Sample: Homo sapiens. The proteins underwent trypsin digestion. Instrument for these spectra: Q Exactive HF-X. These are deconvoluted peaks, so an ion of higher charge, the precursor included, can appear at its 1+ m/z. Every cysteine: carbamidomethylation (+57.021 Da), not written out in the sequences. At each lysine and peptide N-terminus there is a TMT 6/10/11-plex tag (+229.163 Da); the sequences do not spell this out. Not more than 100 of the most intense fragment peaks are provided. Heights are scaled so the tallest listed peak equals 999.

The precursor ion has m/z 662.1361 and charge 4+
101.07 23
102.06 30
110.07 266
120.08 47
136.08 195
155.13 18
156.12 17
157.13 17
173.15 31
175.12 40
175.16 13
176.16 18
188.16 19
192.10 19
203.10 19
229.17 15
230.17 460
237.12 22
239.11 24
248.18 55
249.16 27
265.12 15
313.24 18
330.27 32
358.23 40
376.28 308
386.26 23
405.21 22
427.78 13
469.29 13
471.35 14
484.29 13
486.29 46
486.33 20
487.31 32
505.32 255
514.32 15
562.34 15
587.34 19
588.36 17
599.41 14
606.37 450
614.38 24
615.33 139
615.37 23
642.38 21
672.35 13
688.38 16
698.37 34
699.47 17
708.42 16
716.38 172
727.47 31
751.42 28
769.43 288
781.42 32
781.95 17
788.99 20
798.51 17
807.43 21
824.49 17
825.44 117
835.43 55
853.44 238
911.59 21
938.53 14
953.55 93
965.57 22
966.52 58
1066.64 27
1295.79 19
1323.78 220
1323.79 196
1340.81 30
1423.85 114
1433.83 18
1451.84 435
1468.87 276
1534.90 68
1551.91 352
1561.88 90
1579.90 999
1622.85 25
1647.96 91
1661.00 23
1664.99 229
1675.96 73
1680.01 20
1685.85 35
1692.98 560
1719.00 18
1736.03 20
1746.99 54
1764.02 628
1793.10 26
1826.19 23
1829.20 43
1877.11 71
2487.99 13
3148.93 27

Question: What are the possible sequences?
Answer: QQETHLKQQLALYTEK, near certain, 99%

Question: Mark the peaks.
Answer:
Q immonium 101.07
E immonium 102.06
H immonium 110.07
Y immonium 136.08
tag ion 230.17
YT-CO internal 237.12
TH internal 239.11
YT internal 265.12
b1 358.23
y1 376.28
LK internal 471.35
b2 486.29
KQ internal 486.33
y2-H2O 487.31
y2 505.32
a3 587.34
y3-H2O 588.36
LKQ internal 599.41
y3 606.37
KQQ internal 614.38
b3 615.33
a4 688.38
b4-H2O 698.37
b4 716.38
LKQQ internal 727.47
y4-H2O 751.42
y4 769.43
a5 825.44
b5-H2O 835.43
b5 853.44
a6 938.53
y6 953.55
y12²⁺ 965.57
b6 966.52
y7 1066.64
a7 1295.79
b7 1323.78
a8 1423.85
b8-H2O 1433.83
b8 1451.84
a9 1551.91
b9-H2O 1561.88
b9 1579.90
a10 1664.99
b10-NH3 1675.96
y10 1680.01
b10 1692.98
a11 1736.03
b11-NH3 1746.99
b11 1764.02
y11 1793.10
b12 1877.11

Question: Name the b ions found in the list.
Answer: b1, b2, b3, b4, b5, b6, b7, b8, b9, b10, b11 and b12.

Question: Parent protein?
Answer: Alpha-taxilin (TXLNA, P40222), residues 378 to 393.

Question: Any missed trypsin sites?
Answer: missed=1; after K7.